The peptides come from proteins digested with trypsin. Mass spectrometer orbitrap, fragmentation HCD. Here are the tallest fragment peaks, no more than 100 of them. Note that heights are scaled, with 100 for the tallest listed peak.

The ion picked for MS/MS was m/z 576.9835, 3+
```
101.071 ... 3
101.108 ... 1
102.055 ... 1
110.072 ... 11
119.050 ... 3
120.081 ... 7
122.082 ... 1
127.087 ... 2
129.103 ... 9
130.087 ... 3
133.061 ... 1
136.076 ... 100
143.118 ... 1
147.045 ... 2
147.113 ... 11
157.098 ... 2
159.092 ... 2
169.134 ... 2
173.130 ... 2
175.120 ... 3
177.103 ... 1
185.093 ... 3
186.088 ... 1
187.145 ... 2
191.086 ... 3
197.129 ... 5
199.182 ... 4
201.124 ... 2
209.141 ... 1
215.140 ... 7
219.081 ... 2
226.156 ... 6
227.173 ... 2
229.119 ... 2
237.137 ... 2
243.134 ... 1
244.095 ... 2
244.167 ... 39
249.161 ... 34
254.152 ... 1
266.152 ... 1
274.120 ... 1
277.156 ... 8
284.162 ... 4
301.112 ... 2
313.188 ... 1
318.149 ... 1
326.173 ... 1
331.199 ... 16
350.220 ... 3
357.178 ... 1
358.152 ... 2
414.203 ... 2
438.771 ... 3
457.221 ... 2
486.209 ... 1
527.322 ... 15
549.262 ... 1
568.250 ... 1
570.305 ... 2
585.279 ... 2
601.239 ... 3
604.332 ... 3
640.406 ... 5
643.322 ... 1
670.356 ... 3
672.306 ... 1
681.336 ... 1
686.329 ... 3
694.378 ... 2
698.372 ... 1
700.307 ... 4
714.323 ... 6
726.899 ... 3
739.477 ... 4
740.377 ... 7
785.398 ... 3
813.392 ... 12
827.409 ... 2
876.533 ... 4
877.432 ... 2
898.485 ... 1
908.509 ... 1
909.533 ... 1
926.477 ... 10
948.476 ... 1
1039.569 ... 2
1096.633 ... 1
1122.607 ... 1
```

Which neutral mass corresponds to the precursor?
The neutral mass is 1727.929 Da, from (m/z − 1.00728) × 3.

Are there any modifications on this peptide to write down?
No modification to report.

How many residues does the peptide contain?
Length: 15 residues.

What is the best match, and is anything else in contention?
YLLDQGYHVIPVSPK
Chance of being right: 0.99

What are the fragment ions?
101.071 is Imm-Q; 101.108 is Imm-K; 110.072 is Imm-H; 129.103 is y(1)-H2O; 130.087 is y(1)-NH3; 136.076 is Imm-Y; 147.113 is y(1); 157.098 is y(3)-H2O++; 169.134 is int(PV-CO); 185.093 is int(SP); 186.088 is int(QG); 197.129 is int(PV); 201.124 is int(LD-CO); 209.141 is int(HV-CO); 226.156 is y(2)-H2O; 229.119 is int(LD); 237.137 is int(HV); 244.095 is int(DQ); 244.167 is y(2); 249.161 is a(2); 266.152 is int(PVS-H2O); 277.156 is b(2); 284.162 is int(PVS); 313.188 is y(3)-H2O; 331.199 is y(3); 350.220 is int(HVI); 357.178 is int(LDQ); 358.152 is int(GYH); 414.203 is int(LDQG); 438.771 is y(8)++; 457.221 is int(GYHV); 486.209 is int(QGYH); 527.322 is y(5); 604.332 is y(11)-NH3++; 640.406 is y(6); 670.356 is y(12)++; 726.899 is y(13)++; 739.477 is y(7); 876.533 is y(8)